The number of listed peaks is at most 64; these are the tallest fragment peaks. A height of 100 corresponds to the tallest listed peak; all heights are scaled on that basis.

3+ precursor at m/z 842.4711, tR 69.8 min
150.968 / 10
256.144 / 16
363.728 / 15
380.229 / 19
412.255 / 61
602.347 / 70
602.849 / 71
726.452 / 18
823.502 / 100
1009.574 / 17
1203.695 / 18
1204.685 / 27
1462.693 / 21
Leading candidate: STEPILIKDPIDPPWPPGKPTVK
Conf.: 0.60
Observed mass: 2524.391 Da
Peak identities:
363.728: y(7)^2
380.229: internal PPGK
412.255: y(8)^2
602.347: y(11)^2
602.849: y(11)^2 iso1
726.452: y(7)
823.502: y(8)
1009.574: y(9)
1203.695: y(11)

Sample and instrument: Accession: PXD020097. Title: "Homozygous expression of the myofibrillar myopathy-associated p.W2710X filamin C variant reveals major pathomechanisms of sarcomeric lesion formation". Taxon: Mus musculus. Sample details: material: soleus muscle fiber sarcoplasm, laser-microdissected; extract: tryptic digest. Protein digestion was performed with trypsin. The mass spectrometer used for acquisition was Q Exactive.